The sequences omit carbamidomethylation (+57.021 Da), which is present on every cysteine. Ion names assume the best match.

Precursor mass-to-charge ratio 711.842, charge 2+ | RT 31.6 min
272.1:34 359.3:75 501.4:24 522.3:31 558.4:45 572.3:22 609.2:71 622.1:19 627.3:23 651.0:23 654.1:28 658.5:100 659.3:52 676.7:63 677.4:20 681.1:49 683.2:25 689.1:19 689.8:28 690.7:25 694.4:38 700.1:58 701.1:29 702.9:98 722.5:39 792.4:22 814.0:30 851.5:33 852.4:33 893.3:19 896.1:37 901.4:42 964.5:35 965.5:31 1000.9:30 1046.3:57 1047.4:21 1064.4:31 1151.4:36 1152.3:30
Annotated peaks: 272.1 is y_2, 359.3 is y_3, 522.3 is y_4, 609.2 is y_5, 722.5 is y_6, 851.5 is y_7, 964.5 is y_8, 572.3 is b_5, 901.4 is b_8, 1064.4 is b_9, 1151.4 is b_10, 683.2 is b_6-18, 702.9 is precursor-18^2+, 1152.3 is b_10 isotope
Best candidate: DDDIIELSYSPR
Est. probability: 99%
Modified residues: none
Order not fixed by the main ion series: D1-I4, P11-R12

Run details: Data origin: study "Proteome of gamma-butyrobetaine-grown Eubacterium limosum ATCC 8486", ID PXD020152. Sample: Eubacterium limosum. Recorded for this sample: strain: ATCC 8486; genome: CP019962.1; material: cells; treatment: gamma-butyrobetaine as growth substrate; dose: 50 mM; medium: defined anaerobic low salt medium. The proteins had been digested by trypsin. MS instrument: Orbitrap Fusion. Fragments were measured at unit resolution, so match them within 0.5 m/z.